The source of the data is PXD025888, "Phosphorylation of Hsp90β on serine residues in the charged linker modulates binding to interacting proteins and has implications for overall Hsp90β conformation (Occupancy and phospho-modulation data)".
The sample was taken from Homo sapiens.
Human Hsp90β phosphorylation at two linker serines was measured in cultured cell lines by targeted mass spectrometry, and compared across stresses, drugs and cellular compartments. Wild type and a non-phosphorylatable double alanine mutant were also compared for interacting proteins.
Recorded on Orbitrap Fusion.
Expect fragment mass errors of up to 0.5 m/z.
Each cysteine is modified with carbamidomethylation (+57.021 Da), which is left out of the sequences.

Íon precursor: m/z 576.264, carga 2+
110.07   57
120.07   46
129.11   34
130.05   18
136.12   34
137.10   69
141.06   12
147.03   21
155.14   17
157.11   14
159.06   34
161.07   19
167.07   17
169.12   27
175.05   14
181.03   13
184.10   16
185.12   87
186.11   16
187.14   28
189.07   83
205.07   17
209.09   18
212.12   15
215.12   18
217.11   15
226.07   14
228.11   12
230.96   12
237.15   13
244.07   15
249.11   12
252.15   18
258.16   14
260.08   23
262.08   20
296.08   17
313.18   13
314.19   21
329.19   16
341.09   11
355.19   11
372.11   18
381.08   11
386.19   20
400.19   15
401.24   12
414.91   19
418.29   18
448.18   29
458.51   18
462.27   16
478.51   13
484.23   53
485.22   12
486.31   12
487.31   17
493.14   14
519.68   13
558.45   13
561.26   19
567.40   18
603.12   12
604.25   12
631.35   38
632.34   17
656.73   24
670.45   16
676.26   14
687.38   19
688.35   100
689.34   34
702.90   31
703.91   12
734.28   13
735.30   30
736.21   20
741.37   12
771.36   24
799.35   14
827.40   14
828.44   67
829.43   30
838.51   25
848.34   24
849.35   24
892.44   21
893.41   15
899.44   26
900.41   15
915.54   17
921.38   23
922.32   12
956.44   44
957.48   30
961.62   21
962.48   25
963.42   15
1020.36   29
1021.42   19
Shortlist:
  MGAGM[Oxidation]GFGLER[Label:13C(6)15N(4)]	99%
Modified residues: oxidation on M5 and a heavy SILAC label on R11; Elemental formula: C41[13C]6H76N10[15N]4O15S2; Calculated mass: 1150.5139 Da; Matched intensity: 27%; From protein: Heterogeneous nuclear ribonucleoprotein M (HNRNPM, P52272); Neutral mass: 1150.513 Da; Stretches of unproven order: M1-G2, G4-M5, G8-L9
Assignments: imm(F) 120.07; a_2 161.07; y_1-18 167.07; y_1 185.12; b_2 189.07; b_3 260.08; y_2 314.19; y_4 484.23; y_4 isotope 485.22; precursor-18^2+ 567.40; y_5 631.35; y_5 isotope 632.34; y_6 688.35; y_6 isotope 689.34; y_8 892.44; y_8 isotope 893.41; y_9 963.42